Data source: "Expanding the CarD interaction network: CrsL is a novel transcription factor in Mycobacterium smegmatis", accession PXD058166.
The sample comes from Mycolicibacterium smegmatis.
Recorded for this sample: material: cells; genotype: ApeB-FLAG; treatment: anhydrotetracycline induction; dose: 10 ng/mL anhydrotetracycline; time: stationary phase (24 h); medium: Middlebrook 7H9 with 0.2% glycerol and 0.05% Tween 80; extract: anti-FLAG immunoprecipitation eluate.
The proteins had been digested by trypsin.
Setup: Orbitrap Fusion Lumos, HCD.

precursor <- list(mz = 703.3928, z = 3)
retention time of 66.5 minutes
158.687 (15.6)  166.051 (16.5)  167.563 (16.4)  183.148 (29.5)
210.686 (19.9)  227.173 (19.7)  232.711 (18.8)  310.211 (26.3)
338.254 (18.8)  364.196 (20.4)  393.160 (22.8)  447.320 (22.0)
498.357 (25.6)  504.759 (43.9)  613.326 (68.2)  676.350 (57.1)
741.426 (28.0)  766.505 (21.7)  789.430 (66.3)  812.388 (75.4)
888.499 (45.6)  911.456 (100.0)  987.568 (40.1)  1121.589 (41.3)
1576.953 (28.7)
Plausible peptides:
1) FAEHEVVVPLVVISELEAK: probable, 90%
Modifications: none; Monoisotopic mass: 2107.1565 Da; Error: +0.0 ppm; Matched intensity: 56%; Cleavages seen: 7 of 18; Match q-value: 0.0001; Protein: Protein PhoH2 (phoH2, A0R2V5)
Peaks accounted for:
- 310.211: internal-VPL
- 504.759: b9(2+)
- 676.350: y6
- 789.430: y7
- 812.388: b7
- 888.499: y8
- 911.456: b8
- 987.568: y9
- 1121.589: b10